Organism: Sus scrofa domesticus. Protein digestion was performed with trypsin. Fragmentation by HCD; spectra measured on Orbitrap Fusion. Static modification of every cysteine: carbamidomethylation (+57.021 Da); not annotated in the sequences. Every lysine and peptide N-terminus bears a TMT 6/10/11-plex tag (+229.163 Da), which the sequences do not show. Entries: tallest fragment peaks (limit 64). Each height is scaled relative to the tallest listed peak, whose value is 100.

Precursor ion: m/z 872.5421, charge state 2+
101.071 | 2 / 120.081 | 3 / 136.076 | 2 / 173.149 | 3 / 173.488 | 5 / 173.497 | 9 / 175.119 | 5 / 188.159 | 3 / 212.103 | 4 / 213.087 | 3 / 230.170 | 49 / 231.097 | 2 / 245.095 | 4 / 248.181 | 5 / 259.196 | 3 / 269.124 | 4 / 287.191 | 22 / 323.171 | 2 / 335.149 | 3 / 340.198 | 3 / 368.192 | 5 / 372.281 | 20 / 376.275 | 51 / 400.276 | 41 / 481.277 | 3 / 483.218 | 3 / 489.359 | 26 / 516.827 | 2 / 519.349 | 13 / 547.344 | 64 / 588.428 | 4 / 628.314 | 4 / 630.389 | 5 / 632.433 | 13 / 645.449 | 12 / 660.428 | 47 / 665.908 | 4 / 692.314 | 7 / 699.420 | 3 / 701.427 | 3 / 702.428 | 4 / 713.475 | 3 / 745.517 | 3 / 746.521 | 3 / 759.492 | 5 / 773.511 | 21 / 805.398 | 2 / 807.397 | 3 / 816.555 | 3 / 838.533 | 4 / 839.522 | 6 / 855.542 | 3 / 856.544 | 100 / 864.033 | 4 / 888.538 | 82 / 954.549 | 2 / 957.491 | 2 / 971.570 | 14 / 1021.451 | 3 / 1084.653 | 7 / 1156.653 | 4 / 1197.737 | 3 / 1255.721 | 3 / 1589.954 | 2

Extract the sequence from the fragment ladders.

The uncharged mass of the precursor at m/z 872.5421 (2+) is 1743.070 Da.

y ladder from the C-terminus, baseline water + proton = 19.018:
y1 376.275: +357.257 = K(+229.16)
y2 489.359: +113.084 = L/I
y3 588.428: +99.069 = V
y4 645.449: +57.021 = G
y5 759.492: +114.043 = N
y6 856.544: +97.052 = P
y7 971.570: +115.026 = D
y8 1084.653: +113.083 = L/I
y9 1197.737: +113.084 = L/I
Last y ion to MH+: 546.34 = unidentified residues

The b series goes from the N-terminus, and its starting value is a proton (1.007):
b1 287.191: +286.184 = G with the terminal +229.16
b2 400.276: +113.085 = L/I
b3 547.344: +147.068 = F
b4 660.428: +113.084 = L/I
b5 773.511: +113.083 = L/I
b6 888.538: +115.027 = D
b? 1156.653: +268.115 = perhaps H + M (order unknown)
b? 1255.721: +99.068 = V
From the end of the b ladder to the whole peptide (MH+, less water): 470.35 = perhaps K(+229.16) + L/I (order unknown)

matched_peptide = GLFIIDPNGVIK; calculated_mass = 1743.070 Da. Telling L from I takes more than these masses.

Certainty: 99%
Ion assignments:
376.275 y1
489.359 y2
588.428 y3
645.449 y4
759.492 y5
856.544 y6
971.570 y7
1084.653 y8
1197.737 y9
287.191 b1
400.276 b2
547.344 b3
660.428 b4
773.511 b5
888.538 b6
1156.653 b9
1255.721 b10
839.522 y6-NH3
954.549 y7-NH3
259.196 a1
372.281 a2
519.349 a3
632.433 a4
745.517 a5
864.033 parent-NH3(2+)
212.103 int PN
213.087 int DP
269.124 int PNG
368.192 int PNGV
481.277 int PNGVI
120.081 imm F
230.170 intact tag